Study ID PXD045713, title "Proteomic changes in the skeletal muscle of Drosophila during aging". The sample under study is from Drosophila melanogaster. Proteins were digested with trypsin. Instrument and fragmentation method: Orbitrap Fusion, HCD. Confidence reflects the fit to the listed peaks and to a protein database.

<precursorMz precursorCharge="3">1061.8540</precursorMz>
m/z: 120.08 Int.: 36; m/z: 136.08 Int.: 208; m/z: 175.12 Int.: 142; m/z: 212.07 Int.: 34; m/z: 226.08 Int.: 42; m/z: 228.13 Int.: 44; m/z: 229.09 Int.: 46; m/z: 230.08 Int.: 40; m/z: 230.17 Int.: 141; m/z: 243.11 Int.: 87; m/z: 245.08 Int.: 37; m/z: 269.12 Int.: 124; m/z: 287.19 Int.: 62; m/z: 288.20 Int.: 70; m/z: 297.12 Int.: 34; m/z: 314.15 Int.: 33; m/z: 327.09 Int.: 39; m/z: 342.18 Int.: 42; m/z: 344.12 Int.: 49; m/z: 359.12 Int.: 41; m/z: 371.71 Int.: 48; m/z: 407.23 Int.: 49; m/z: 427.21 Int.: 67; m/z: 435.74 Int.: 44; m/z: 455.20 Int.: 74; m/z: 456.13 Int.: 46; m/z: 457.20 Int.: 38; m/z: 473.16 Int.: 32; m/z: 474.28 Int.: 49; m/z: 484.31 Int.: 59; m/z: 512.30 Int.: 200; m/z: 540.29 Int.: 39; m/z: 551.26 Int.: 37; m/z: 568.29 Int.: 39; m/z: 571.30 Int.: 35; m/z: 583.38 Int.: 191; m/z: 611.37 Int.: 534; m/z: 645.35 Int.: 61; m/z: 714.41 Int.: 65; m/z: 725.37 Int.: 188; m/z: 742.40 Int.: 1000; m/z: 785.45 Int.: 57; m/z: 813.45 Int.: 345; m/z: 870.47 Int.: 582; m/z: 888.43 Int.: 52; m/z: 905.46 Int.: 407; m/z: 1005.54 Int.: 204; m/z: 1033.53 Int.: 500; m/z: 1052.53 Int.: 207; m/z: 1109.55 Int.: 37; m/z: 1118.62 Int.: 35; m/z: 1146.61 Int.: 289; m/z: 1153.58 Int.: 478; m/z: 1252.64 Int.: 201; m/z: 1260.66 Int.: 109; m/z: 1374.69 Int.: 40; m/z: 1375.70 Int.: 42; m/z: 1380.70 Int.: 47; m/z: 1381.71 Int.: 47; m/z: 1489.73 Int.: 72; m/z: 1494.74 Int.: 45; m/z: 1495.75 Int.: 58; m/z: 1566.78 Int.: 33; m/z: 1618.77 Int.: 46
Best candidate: (tmt)-GPQVMAGYLNNDEANQVTFYPGNWLR
Confidence: very high, 99%
Runners-up: -
PTMs: a TMT 6/10/11-plex tag on the N-terminus; Theoretical neutral mass: 3182.5447 Da; Precursor error: -1.4 ppm; Share of listed intensity explained: 78%; Bond coverage: 21 of 25; Species: Drosophila melanogaster; Measured neutral mass: 3182.540 Da
Labelled peaks:
| m/z | ion |
|---|---|
| 175.12 | y1 +R |
| 288.20 | y2 +L |
| 474.28 | y3 +W |
| 645.35 | y5 +GN |
| 905.46 | y7 +YP |
| 1052.53 | y8 +F |
| 1153.58 | y9 +T |
| 1252.64 | y10 +V |
| 1380.70 | y11 +Q |
| 1494.74 | y12 +N |
| 287.19 | b1 +(tmt)-G |
| 512.30 | b3 +PQ |
| 611.37 | b4 +V |
| 813.45 | b6 +MA |
| 870.47 | b7 +G |
| 1033.53 | b8 +Y |
| 1146.61 | b9 +L |
| 1260.66 | b10 +N |
| 1374.69 | b11 +N |
| 1489.73 | b12 +D |
| 1618.77 | b13 +E |
| 571.30 | y4-NH3 |
| 888.43 | y7-NH3 |
| 568.29 | y9-H2O^2 |
| 484.31 | a3 |
| 583.38 | a4 |
| 785.45 | a6 |
| 1005.54 | a8 |
| 1118.62 | a9 |
| 228.13 | int. QV |
| 229.09 | int. NN |
| 230.08 | int. ND |
| 243.11 | int. NQ |
| 245.08 | int. DE |
| 269.12 | int. PGN |
| 314.15 | int. ANQ |
| 342.18 | int. LNN |
| 344.12 | int. NND |
| 359.12 | int. NDE |
| 455.20 | int. PGNW |
| 457.20 | int. LNND |
| 473.16 | int. NNDE |
| 120.08 | immonium F |
| 136.08 | immonium Y |
| 230.17 | intact tag |
| 1375.70 | b11 isotope |
| 1381.71 | y11 isotope |
| 1495.75 | y12 isotope |